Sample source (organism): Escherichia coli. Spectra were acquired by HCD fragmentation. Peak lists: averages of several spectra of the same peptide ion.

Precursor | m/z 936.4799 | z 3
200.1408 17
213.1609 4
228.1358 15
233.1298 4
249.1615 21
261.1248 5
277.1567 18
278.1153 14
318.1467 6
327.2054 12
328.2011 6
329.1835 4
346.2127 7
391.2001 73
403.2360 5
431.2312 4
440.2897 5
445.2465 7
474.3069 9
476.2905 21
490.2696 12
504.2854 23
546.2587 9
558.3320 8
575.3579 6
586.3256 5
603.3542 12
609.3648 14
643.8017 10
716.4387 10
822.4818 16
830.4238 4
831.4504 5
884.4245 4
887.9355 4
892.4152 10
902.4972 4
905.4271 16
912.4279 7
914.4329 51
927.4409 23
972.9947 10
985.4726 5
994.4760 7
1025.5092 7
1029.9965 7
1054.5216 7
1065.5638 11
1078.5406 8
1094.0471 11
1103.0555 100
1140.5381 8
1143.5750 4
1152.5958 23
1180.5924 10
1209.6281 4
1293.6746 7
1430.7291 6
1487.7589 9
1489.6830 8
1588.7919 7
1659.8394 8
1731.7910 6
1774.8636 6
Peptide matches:
1) LYNIVPYGIDATGHIDYADLEKQAK (0.99)
Modified residues: none | Monoisotopic mass: 2806.4178 Da | Share of listed intensity explained: 70% | Bond coverage: 20 of 24 | Species: Escherichia coli
Peak identities:
200.1408 17 y2-H2O
213.1609 4 int. IV
228.1358 15 int. NI
233.1298 4 int. PY-CO
249.1615 21 a2
261.1248 5 int. PY
277.1567 18 b2
278.1153 14 int. YN
318.1467 6 int. PYG
327.2054 12 int. NIV
328.2011 6 y3-H2O
329.1835 4 y3-NH3
346.2127 7 y3
391.2001 73 b3
403.2360 5 ?
431.2312 4 int. PYGI
440.2897 5 ?
445.2465 7 ?
474.3069 9 y4
476.2905 21 a4
490.2696 12 int. YNIV
504.2854 23 b4
546.2587 9 int. PYGID
558.3320 8 ?
575.3579 6 a5
586.3256 5 b5-NH3
603.3542 12 b5
609.3648 14 ?
643.8017 10 ?
716.4387 10 y6
822.4818 16 ?
830.4238 4 y15 2+
831.4504 5 y7
884.4245 4 ?
887.9355 4 y16 2+
892.4152 10 ?
902.4972 4 y8
905.4271 16 ?
912.4279 7 ?
914.4329 51 ?
927.4409 23 ?
972.9947 10 y18 2+
985.4726 5 ?
994.4760 7 ?
1025.5092 7 ?
1029.9965 7 ?
1054.5216 7 y19 2+
1065.5638 11 y9
1078.5406 8 ?
1094.0471 11 b20-H2O 2+
1103.0555 100 b20 2+
1140.5381 8 ?
1143.5750 4 y21-H2O 2+
1152.5958 23 y21 2+
1180.5924 10 y10
1209.6281 4 ?
1293.6746 7 y11
1430.7291 6 y12
1487.7589 9 y13
1489.6830 8 ?
1588.7919 7 y14
1659.8394 8 y15
1731.7910 6 ?
1774.8636 6 y16